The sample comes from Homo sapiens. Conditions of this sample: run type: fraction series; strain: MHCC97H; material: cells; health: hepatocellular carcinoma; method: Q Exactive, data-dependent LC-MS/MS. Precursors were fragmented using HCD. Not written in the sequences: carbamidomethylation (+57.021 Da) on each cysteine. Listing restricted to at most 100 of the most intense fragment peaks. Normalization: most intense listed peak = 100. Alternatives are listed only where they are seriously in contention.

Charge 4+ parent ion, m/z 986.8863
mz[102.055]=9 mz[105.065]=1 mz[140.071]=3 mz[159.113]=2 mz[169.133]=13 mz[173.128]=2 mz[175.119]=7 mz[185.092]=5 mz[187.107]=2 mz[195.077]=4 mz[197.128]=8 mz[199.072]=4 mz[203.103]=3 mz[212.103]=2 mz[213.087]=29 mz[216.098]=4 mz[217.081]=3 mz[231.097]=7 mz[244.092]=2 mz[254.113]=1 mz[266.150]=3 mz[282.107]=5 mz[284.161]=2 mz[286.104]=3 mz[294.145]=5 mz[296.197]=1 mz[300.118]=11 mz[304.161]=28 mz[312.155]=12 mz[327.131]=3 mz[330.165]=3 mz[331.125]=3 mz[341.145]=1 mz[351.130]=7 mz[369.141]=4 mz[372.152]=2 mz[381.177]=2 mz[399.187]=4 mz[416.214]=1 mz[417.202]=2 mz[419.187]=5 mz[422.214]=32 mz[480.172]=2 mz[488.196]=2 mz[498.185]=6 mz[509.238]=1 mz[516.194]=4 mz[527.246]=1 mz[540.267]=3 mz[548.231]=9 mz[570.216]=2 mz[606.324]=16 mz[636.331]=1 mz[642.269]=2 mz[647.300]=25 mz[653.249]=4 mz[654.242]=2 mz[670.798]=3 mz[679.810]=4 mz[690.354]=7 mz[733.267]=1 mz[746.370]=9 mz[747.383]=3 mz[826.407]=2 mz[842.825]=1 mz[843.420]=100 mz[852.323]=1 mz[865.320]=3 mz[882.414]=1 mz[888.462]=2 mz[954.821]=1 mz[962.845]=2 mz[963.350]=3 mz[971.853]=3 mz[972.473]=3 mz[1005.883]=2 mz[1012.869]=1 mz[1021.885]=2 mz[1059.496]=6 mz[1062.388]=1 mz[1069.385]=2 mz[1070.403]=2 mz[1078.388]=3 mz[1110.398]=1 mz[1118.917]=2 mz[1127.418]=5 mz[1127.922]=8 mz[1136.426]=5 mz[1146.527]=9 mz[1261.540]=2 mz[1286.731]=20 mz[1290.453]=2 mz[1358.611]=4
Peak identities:
mz,ion
843.420,y7
422.214,y7++
213.087,int PD
304.161,y2
647.300,y5
169.133,int PV-CO
312.155,int ETV-H2O
300.118,int PDS
746.370,y6
1146.527,y10
102.055,imm. E
548.231,y4
197.128,int PV
231.097,int ET
175.119,y1
1059.496,y9
419.187,y3
185.092,int PD-CO
282.107,int PDS-H2O
679.810,y12++
216.098,int SQ
1358.611,y12
199.072,int SE-H2O
516.194,int PDSSE
217.081,int SE
670.798,y12-H2O++
540.267,int PVVED
327.131,int NPD
203.103,int ET-CO
330.165,int ETV
331.125,int SQD
244.092,int QD
372.152,int QEN
187.107,int VS
159.113,int VS-CO
212.103,int NP
341.145,int ENP
296.197,int PVV
416.214,int TVSQ
Rank 1: (ac)-EETVSQDCNQDMEEMMSEQENPDSSEPVVEDER
Chance of being right: 0.90
Molecular formula: C153H238N42O72S4
Calculated mass: 3943.5136 Da
Precursor error: +0.6 ppm
Backbone bonds with an ion: 10 of 32
Precursor neutral mass: 3943.516 Da
Order taken from the database: E1-N21, P22-D23, S25-E26